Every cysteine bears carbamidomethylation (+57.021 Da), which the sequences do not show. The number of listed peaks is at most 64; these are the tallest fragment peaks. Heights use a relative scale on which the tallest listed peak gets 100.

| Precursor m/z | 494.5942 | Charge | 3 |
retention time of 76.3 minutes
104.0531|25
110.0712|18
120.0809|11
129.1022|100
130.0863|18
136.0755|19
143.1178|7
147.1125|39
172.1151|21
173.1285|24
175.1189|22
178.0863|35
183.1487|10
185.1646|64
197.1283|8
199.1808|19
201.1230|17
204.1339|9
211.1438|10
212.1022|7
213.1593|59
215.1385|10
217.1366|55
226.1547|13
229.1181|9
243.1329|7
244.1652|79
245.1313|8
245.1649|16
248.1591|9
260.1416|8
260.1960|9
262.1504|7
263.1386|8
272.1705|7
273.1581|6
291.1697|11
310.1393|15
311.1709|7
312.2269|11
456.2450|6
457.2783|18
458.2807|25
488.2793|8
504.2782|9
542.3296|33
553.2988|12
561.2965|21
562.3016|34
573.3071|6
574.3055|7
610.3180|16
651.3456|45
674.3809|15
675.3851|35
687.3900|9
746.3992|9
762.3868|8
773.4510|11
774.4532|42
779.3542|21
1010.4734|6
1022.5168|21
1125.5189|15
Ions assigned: 104.0531 imm(M); 129.1022 y1-H2O; 130.0863 y1-NH3; 147.1125 y1; 173.1285 a2; 201.1230 b2; 226.1547 y2-H2O; 244.1652 y2; 310.1393 internal PPD; 456.2450 y4; 553.2988 y5; 610.3180 y6; 1022.5168 y10
Suggested sequence: LSMKPLSDGPPDPK
ID confidence: moderate
Close rivals: LSMKP[Oxidation]LGEGPPDPK - very low; LSM[Oxidation]KPLGEGPPDPK - very low
Measured neutral mass: 1480.761 Da

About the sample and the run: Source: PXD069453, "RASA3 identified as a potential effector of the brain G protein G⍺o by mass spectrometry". organism=Mus musculus. The sample: material: whole brain lysate immunoprecipitate; treatment: anti-Gαo IP, GDP; dose: 100 µM nucleotide; extract: gel plug in-gel tryptic digest. Digestion of the proteins employed trypsin. The experiment used Q Exactive Plus as its mass spectrometer.